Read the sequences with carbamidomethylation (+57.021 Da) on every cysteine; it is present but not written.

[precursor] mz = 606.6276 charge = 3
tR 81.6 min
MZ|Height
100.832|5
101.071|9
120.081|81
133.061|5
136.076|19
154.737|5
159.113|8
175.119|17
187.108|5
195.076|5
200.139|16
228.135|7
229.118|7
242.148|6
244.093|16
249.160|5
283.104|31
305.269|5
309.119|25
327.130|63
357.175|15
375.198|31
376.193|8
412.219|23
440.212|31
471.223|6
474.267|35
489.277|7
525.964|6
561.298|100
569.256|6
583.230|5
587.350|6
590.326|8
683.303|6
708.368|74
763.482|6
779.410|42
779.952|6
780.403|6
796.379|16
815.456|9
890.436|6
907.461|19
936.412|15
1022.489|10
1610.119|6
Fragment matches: 175.119: y1; 375.198: y3; 474.267: y4; 561.298: y5; 708.368: y6; 779.410: y7; 907.461: y8; 1022.489: y9; 327.130: b3; 440.212: b4; 569.256: b5; 683.303: b6; 796.379: b7; 890.436: y8-NH3; 195.076: b2-H2O; 309.119: b3-H2O; 412.219: a4; 159.113: internal SV-CO; 187.108: internal SV; 200.139: internal NL-CO; 228.135: internal NL; 229.118: internal LD; 244.093: internal EN; 357.175: internal NLE; 471.223: internal NLEN; 101.071: imm(Q); 120.081: imm(F)
Peptide: [-17.0265]-QTNLENLDQAFSVAER
Probability correct: 99%
Next best: nothing close
Bond coverage: 12 of 15 | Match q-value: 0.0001 | Protein match: Plectin (Plec, Q9QXS1) | Position in protein: 361-376 | Taxon: Mus musculus | Neutral mass: 1816.861 Da

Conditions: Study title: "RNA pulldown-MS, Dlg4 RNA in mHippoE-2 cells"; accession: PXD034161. Sampled organism(s): Mus musculus. Proteins were subjected to digestion with trypsin. Mass spectrometer used: Q Exactive HF.